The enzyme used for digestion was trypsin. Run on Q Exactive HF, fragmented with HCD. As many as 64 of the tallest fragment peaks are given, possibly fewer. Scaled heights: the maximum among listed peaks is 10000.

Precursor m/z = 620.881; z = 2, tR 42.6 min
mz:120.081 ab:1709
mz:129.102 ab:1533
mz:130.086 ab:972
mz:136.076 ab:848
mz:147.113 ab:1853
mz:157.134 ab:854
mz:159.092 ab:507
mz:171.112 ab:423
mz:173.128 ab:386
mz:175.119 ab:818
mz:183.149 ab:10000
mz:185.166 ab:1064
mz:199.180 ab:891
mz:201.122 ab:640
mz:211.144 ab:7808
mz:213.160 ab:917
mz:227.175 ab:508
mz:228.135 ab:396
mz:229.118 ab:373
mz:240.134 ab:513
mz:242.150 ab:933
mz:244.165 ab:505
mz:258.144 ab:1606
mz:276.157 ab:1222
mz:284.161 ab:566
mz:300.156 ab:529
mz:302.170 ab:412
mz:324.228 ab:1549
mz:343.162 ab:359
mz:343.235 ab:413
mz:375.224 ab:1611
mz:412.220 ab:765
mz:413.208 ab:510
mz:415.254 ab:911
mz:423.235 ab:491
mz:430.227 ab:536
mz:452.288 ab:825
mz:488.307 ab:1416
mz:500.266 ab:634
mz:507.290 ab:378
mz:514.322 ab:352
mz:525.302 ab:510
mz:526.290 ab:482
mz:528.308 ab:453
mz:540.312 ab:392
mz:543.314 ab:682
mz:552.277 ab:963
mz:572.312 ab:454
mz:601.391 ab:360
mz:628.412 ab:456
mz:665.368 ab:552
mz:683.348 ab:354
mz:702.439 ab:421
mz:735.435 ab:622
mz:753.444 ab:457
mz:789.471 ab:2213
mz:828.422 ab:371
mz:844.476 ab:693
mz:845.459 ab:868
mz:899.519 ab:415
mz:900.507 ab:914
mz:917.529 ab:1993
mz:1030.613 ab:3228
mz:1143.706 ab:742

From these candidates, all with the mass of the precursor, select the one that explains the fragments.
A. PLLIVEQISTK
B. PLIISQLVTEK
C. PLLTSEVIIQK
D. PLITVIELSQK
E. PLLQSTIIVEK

PLLQSTIIVEK, choice E. Matched b and y ions per candidate: 6 for A, 7 for B, 6 for C, 6 for D and 14 for E.

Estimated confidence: 99%
Matched peaks: 129.102 [y(1)-H2O], 130.086 [y(1)-NH3], 147.113 [y(1)], 183.149 [a(2)], 185.166 [internal-IV-CO], 199.180 [internal-LL-CO], 201.122 [internal-VE-CO], 211.144 [b(2)], 213.160 [internal-IV], 227.175 [internal-LL], 229.118 [internal-VE], 242.150 [internal-LQ], 258.144 [y(2)-H2O], 276.157 [y(2)], 284.161 [internal-STI-H2O], 302.170 [internal-STI], 324.228 [b(3)], 375.224 [y(3)], 415.254 [internal-STII], 430.227 [internal-LQST], 452.288 [b(4)], 488.307 [y(4)], 601.391 [y(5)], 702.439 [y(6)], 735.435 [b(7)-H2O], 753.444 [b(7)], 789.471 [y(7)], 899.519 [y(8)-H2O], 900.507 [y(8)-NH3], 917.529 [y(8)], 1030.613 [y(9)], 1143.706 [y(10)]